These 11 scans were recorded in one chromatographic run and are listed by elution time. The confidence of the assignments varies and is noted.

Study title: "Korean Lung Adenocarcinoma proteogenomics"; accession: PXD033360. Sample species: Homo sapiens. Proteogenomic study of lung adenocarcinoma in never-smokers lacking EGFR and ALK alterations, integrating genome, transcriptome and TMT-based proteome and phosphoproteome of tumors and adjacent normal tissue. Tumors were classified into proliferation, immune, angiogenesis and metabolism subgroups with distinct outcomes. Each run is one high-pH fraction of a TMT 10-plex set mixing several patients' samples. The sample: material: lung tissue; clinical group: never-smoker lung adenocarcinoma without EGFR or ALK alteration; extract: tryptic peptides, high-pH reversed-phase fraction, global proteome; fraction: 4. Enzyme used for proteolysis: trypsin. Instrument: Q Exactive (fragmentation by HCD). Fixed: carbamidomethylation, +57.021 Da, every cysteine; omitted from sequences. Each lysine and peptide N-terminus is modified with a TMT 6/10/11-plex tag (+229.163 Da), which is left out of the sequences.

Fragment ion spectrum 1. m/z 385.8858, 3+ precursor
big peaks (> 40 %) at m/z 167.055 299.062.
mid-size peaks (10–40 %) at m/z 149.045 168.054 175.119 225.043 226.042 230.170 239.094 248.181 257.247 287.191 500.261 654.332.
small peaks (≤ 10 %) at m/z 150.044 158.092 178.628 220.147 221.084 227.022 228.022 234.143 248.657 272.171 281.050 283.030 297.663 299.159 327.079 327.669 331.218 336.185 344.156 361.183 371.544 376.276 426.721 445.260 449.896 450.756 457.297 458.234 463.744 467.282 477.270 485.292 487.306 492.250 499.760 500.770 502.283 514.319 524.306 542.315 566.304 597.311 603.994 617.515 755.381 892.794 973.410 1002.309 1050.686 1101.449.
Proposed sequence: GPTGPRGER
Posterior probability: 0.85
Other possibilities: none found
Peak assignments: 158.09 y1-NH3 | 175.12 y1 | 230.17 tag ion | 287.19 b1 | 299.16 y5-NH3(2+) | 327.67 y6-NH3(2+) | 336.19 y6(2+) | 344.16 y3-NH3 | 361.18 y3 | 426.72 y8-NH3(2+) | 457.30 a3 | 467.28 b3-H2O | 485.29 b3 | 500.26 y4-NH3 | 514.32 a4 | 524.31 b4-H2O | 542.32 b4 | 566.30 int(PTGPRG) | 597.31 y5-NH3 | 654.33 y6-NH3 | 755.38 y7-NH3

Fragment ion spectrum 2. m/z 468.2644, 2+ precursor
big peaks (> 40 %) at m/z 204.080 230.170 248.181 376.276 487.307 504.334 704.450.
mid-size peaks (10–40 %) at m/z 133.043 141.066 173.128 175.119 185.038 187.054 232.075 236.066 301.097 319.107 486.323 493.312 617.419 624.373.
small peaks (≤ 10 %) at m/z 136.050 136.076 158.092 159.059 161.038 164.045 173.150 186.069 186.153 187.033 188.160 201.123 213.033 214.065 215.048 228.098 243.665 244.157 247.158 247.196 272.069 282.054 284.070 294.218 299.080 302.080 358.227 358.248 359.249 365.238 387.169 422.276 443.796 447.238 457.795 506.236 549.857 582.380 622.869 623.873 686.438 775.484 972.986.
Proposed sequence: unidentified

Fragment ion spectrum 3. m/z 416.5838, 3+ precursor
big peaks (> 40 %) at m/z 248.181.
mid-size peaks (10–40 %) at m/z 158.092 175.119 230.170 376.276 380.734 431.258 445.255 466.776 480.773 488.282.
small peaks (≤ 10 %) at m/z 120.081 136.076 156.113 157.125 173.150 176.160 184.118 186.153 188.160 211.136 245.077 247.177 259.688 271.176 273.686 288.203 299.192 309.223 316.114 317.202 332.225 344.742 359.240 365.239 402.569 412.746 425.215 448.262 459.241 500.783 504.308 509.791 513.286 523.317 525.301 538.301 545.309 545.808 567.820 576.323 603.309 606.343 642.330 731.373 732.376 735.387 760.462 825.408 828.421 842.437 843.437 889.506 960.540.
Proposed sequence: not identified

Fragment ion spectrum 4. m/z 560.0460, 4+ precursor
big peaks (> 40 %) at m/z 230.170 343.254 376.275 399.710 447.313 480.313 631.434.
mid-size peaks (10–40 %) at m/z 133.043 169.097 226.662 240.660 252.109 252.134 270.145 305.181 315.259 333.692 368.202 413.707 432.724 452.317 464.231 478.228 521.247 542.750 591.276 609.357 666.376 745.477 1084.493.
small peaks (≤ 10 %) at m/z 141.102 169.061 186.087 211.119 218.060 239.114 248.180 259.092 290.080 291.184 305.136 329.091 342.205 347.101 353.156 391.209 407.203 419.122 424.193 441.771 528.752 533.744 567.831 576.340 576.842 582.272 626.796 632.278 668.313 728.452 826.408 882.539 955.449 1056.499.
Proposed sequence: unknown

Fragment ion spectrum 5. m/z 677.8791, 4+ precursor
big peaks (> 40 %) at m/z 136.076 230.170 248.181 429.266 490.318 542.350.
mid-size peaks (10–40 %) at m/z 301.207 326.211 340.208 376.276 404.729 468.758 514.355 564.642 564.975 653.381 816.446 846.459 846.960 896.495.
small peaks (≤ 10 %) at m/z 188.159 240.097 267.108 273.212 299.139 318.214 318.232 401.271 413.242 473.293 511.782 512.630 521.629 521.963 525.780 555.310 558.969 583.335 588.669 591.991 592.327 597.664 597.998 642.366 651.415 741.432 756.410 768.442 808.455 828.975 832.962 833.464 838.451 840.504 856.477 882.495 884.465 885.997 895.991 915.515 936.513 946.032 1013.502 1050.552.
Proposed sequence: unidentified

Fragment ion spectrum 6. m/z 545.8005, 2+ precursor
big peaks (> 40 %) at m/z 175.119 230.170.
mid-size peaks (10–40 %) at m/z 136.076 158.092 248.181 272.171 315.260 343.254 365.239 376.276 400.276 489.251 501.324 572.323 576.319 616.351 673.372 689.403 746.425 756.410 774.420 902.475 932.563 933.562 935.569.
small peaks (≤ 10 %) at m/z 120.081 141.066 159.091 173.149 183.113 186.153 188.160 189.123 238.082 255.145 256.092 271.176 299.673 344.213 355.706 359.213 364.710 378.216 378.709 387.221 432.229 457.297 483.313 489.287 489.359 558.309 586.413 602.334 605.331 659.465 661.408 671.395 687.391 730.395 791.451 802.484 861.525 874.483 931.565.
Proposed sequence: unassigned

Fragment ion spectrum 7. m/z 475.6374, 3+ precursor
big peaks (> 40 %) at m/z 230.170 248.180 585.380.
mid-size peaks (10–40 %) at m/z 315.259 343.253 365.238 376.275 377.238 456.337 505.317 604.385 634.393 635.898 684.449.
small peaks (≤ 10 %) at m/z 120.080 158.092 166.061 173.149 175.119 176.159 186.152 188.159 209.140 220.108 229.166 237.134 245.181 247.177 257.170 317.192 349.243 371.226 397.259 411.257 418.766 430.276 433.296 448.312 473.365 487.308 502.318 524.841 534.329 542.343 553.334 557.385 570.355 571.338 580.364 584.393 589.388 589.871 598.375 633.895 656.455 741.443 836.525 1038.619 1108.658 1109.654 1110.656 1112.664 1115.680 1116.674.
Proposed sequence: IIEVHVEK
Posterior probability: 0.90
Other possibilities: none found
Peak assignments: 230.17 tag ion | 315.26 a1 | 343.25 b1 | 371.23 y4(2+) | 376.28 y1 | 411.26 b5(2+) | 456.34 b2 | 487.31 y2-H2O | 505.32 y2 | 557.39 a3 | 585.38 b3 | 604.39 y3 | 656.46 a4 | 684.45 b4 | 741.44 y4

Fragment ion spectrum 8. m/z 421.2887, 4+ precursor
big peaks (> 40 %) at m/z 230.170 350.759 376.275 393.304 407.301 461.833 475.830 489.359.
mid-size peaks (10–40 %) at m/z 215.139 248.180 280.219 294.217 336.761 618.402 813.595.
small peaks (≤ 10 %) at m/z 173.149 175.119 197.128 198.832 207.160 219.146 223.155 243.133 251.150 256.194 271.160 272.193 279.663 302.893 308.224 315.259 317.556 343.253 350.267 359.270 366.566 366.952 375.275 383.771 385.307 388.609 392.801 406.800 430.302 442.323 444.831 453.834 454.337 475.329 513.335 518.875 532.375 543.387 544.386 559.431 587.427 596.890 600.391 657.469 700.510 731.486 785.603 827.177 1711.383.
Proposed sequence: KLIHLEIK at M+1
Posterior probability: 0.90
Other possibilities: none found
Peak assignments: 215.14 int(LE-CO) | 223.16 int(IH-CO) | 230.17 tag ion | 243.13 int(LE) | 251.15 int(IH) | 294.22 b1(2+) | 317.56 b4(3+) | 350.76 b2(2+) | 376.28 y1 | 407.30 b3(2+) | 475.83 b4(2+) | 489.36 y2 | 532.38 b5(2+) | 559.43 a1 | 587.43 b1 | 596.89 b6(2+) | 600.39 y3-H2O | 618.40 y3 | 700.51 b2 | 731.49 y4 | 785.60 a3 | 813.60 b3

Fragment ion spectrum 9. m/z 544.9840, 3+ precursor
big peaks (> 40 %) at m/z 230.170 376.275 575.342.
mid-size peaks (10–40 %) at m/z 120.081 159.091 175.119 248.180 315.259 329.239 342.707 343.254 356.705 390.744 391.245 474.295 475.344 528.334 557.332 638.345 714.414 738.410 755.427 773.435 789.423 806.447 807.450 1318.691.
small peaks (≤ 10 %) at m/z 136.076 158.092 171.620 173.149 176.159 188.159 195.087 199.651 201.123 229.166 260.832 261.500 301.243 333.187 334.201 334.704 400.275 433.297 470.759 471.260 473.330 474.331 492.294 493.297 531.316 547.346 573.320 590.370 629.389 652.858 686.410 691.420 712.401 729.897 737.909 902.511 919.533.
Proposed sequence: VAQWLCNRK
Posterior probability: 0.90
Other possibilities: none found
Peak assignments: 159.09 immonium W | 230.17 tag ion | 301.24 a1 | 329.24 b1 | 376.28 y1 | 400.28 b2 | 528.33 b3 | 629.39 y3-NH3 | 652.86 y8(2+) | 714.41 b4 | 789.42 y4-NH3 | 806.45 y4 | 807.45 y4 M+1 | 902.51 y5-NH3 | 919.53 y5

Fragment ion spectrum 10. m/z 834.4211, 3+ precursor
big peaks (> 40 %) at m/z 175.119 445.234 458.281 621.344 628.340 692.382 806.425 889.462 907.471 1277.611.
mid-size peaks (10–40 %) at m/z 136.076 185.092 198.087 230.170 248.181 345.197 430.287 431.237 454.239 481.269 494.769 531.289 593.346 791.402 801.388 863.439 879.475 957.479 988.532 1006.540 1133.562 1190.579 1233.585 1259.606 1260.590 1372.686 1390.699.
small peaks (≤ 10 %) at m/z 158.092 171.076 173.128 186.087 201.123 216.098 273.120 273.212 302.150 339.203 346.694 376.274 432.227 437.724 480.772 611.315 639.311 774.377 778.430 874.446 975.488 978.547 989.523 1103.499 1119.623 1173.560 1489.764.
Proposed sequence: no reliable match

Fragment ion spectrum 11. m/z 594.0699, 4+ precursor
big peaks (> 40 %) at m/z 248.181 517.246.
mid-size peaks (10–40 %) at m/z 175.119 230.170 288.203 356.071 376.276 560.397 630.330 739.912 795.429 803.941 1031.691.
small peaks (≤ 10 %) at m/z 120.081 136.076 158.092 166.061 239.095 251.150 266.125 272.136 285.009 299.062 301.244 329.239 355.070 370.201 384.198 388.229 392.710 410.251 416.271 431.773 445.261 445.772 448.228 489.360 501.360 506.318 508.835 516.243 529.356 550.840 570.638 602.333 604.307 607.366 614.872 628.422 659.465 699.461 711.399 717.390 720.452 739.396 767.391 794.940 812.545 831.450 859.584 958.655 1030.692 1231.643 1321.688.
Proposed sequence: none found